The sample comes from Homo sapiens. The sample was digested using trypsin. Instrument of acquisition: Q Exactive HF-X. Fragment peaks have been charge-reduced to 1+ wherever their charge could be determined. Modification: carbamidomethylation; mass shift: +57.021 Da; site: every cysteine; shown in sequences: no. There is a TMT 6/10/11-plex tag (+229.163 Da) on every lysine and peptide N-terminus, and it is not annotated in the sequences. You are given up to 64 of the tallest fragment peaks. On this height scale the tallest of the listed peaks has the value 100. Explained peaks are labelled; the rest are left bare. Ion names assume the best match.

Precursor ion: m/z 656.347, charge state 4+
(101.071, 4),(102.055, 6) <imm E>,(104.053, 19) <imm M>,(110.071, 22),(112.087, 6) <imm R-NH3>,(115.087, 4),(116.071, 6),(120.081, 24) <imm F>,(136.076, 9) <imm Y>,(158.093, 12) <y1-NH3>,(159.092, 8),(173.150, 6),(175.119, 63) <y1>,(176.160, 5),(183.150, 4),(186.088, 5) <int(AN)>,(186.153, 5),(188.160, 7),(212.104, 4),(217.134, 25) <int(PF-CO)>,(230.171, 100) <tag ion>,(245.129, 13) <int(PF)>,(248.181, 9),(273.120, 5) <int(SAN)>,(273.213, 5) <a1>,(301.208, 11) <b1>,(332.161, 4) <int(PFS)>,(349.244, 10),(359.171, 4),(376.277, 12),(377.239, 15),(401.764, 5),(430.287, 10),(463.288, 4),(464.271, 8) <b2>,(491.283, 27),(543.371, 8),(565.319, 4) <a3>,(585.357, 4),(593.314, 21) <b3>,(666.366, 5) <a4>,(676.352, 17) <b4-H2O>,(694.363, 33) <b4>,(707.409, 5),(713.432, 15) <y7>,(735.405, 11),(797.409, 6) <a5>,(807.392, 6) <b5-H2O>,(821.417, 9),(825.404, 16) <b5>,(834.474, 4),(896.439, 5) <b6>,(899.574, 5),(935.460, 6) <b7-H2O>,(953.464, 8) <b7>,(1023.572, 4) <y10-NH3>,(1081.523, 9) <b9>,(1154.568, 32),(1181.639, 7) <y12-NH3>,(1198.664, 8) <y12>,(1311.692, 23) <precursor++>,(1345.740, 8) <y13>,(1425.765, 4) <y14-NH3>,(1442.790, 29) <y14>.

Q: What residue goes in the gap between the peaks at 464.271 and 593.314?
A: They sit 129.043 apart, and that matches glutamate (E) (residue mass 129.043).

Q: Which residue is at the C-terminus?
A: Arginine, R.

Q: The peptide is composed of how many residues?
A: Length: 24 residues.

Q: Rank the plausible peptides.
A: AYETMAGAGVPFSANGRPLASGIR
Conf.: 99%

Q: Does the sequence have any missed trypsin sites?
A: Zero.

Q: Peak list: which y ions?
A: y1, y7, y12, y13 and y14.

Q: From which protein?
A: Metastasis-associated protein MTA2 (MTA2, O94776), residues 561 to 584.

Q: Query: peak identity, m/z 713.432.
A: m/z 713.432: y7, the last 7 residues (PLASGIR), charge 1+.